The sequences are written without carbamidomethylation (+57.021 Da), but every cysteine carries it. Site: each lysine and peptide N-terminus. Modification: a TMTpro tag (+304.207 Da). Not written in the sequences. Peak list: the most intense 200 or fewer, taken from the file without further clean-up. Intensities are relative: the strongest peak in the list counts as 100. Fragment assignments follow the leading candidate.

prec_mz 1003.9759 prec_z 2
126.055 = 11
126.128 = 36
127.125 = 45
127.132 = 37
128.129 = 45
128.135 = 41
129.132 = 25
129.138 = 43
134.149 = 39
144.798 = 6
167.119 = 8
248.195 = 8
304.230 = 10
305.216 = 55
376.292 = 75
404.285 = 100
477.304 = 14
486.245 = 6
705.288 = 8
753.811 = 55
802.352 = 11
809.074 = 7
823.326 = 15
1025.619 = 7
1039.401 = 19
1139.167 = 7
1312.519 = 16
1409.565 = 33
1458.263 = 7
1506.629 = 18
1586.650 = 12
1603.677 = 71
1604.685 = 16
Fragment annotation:
- 126.128: reporter ion
- 127.125: reporter ion
- 127.132: reporter ion
- 128.129: reporter ion
- 128.135: reporter ion
- 129.132: reporter ion
- 129.138: reporter ion
- 134.149: reporter ion
- 305.216: cleaved tag
- 376.292: a1
- 404.285: b1
- 705.288: y11^2+
- 753.811: y12^2+
- 823.326: y6
- 1039.401: y8
- 1312.519: y10
- 1409.565: y11
- 1506.629: y12
- 1586.650: y13-NH3
- 1603.677: y13
- 1604.685: y13 iso1
Rank 1: VPPPSWSEQCECAR
Match confidence: 0.90
Close rivals: n/a
Monoisotopic mass: 2005.9311 Da; Bonds covered: 6 of 13; From protein: MKIAA1232 protein (Dlg3, Q80TH1); Protein's organism: Mus musculus; Measured neutral mass: 2005.937 Da; Order not fixed by the main ion series: S5-W6, S7-E8, Q9-R14

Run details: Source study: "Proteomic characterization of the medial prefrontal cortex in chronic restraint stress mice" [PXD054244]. The analysed material came from Mus musculus. The sample: material: medial prefrontal cortex. Enzymatic digestion was performed using trypsin. Recorded on Orbitrap Fusion Lumos.